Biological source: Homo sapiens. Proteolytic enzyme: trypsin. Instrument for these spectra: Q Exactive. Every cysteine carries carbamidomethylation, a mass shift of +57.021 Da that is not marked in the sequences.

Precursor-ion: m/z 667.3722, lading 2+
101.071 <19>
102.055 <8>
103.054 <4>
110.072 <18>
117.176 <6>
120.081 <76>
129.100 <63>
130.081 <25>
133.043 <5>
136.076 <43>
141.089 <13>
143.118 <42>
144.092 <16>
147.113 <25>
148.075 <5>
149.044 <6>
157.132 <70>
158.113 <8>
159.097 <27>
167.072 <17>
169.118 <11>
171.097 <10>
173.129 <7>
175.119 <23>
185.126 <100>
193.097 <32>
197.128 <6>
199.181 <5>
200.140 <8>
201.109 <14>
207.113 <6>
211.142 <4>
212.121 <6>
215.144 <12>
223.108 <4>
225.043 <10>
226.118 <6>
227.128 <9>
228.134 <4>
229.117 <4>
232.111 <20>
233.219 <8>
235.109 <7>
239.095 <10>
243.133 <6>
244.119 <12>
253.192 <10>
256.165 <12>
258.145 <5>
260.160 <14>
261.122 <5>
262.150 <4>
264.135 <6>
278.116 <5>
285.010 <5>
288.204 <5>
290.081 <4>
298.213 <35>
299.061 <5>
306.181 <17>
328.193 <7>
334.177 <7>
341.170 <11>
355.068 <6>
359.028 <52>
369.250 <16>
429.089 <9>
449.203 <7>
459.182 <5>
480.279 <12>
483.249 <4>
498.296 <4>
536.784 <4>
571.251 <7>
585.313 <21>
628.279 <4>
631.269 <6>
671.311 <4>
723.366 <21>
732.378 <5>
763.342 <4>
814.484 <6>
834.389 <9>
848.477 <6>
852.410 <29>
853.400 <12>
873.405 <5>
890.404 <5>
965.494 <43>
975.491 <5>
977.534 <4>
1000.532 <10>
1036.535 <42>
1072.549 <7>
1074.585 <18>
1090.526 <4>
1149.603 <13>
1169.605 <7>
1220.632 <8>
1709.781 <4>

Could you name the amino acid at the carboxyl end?
Lysine, symbol K.

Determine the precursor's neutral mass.
It is 1332.730 Da, since (m/z − 1.00728) × 2 gives that value.

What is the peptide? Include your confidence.
LALALENEGYIK (99%)

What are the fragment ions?
b(2) = 185.126 | a(2) = 157.132 | Imm-Y = 136.076 | y(8) = 965.494 | y(9) = 1036.535 | b(3) = 298.213 | y(7) = 852.410 | y(1) = 147.113 | y(6) = 723.366 | b(4) = 369.250 | y(10) = 1149.603 | int. ALA = 256.165 | y(4) = 480.279 | y(7)-18 = 834.389 | Imm-E = 102.055 | b(11)-18 = 1169.605 | int. GYI = 334.177 | y(8)^2 = 483.249

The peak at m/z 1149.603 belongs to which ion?
It is y(10) at m/z 1149.603: the last 10 residues (LALENEGYIK), charge 1+.

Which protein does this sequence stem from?
Serine/threonine-protein phosphatase 4 regulatory subunit 3A (PPP4R3A, Q6IN85), residues 160 to 171; number of other genes with the same peptide: 1.

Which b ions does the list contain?
b2, b3 and b4.